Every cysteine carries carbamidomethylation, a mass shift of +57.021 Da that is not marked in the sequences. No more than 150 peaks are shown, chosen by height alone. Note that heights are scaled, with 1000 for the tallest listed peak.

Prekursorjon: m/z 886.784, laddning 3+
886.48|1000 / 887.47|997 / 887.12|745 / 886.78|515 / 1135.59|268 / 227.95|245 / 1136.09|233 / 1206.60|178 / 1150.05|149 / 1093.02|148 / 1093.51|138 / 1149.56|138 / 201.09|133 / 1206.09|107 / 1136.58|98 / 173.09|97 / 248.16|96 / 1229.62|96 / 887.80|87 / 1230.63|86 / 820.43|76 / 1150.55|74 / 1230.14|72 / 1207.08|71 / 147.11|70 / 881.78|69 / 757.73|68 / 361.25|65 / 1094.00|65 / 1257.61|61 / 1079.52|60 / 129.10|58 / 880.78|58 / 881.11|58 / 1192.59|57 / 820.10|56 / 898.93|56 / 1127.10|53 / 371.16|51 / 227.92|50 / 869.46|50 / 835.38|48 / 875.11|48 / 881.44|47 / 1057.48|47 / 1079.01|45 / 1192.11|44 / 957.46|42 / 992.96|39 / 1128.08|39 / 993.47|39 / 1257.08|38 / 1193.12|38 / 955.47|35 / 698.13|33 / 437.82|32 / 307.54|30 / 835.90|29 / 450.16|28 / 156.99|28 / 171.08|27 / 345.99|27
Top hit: AESTPEIAEQRGERDSQTQAILTK
ID confidence: 90%
Formula: C109H184N34O43 | Theoretical neutral mass: 2657.3257 Da | Share of listed intensity explained: 46% | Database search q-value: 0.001
Assignments:
mz,ion
129.10,y1-H2O
147.11,y1
173.09,a2
201.09,b2
248.16,y2
361.25,y3
371.16,b4-H2O
835.38,b15 2+
880.78,p-H2O 3+
881.11,p-H2O 3+ isotope
886.78,p 3+
887.12,p 3+ isotope
1057.48,b19 2+
1093.02,b20 2+
1127.10,y20-NH3 2+
1135.59,y20 2+
1136.09,y20 2+ isotope
1149.56,b21 2+
1150.05,b21 2+ isotope
1150.55,b21 2+ 2nd isotope
1206.09,b22 2+
1206.60,b22 2+ isotope
1229.62,y22 2+

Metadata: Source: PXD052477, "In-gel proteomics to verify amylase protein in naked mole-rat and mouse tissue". Organisms in this study: Mus musculus and Heterocephalus glaber. Experimental condition: extract: in-gel tryptic digest. Proteolytic enzyme: trypsin. Fragmentation was carried out by HCD, with Orbitrap Exploris 480 as the instrument.